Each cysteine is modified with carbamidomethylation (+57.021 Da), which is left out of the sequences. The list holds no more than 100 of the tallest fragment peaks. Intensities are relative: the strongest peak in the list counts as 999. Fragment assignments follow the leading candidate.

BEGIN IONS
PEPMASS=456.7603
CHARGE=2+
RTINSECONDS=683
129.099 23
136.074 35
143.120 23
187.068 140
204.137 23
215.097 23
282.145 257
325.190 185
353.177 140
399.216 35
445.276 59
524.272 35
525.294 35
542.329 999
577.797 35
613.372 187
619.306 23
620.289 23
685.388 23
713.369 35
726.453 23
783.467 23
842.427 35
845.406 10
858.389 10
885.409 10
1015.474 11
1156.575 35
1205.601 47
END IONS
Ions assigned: 445.276 is y4 | 542.329 is y5 | 613.372 is y6 | 726.453 is y7 | 783.467 is y8 | 187.068 is b2 | 525.294 is y5-NH3 | 282.145 is b3-H2O | 353.177 is b4-H2O
Candidate sequences:
1. EGLAPGQLK	almost certain, 99%
Modified residues: none
Elemental formula: C40H69N11O13
Calculated monoisotopic mass: 911.5076 Da
Share of listed intensity explained: 73%
Backbone bonds with an ion: 5 of 8
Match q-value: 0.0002
Measured neutral mass: 911.506 Da

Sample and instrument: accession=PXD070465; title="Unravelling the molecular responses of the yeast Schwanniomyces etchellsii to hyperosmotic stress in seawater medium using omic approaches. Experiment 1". Recorded for this sample: organism: Schwanniomyces etchellsii; strain: CECT 11406; material: yeast cells. Digestion enzyme: trypsin. Mass spectrometer: TripleTOF 6600+.